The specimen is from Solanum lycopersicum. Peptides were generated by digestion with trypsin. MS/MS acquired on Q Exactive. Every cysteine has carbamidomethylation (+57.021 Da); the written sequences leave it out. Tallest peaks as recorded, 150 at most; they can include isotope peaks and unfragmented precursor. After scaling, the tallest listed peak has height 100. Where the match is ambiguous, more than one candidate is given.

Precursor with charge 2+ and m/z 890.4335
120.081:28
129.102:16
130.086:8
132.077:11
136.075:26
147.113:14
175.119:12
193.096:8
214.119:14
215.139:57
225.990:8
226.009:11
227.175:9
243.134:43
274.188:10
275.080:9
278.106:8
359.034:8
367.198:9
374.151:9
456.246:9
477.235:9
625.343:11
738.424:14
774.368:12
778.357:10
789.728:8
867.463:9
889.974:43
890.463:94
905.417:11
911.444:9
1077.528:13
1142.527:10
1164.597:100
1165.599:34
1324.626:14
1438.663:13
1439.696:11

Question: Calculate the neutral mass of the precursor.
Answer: Applying (m/z − 1.00728) × 2 yields 1778.852 Da.

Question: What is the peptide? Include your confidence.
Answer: EIVNCPEAEIYAMLK
Certainty: 99%

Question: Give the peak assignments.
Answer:
- y10, 1164.597
- a2, 215.139
- b2, 243.134
- y10 iso1, 1165.599
- Y immonium, 136.075
- y1-H2O, 129.102
- y11, 1324.626
- y6, 738.424
- internal-VN, 214.119
- y1, 147.113
- y12, 1438.663
- y5, 625.343
- internal-AEIY, 477.235
- y7, 867.463
- internal-NC, 275.080
- b4, 456.246
- internal-VNC, 374.151
- y1-NH3, 130.086

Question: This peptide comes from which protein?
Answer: GBF-interacting protein 1 N-terminal domain-containing protein (LOC101266097, A0A3Q7FF22), residues 34 to 48.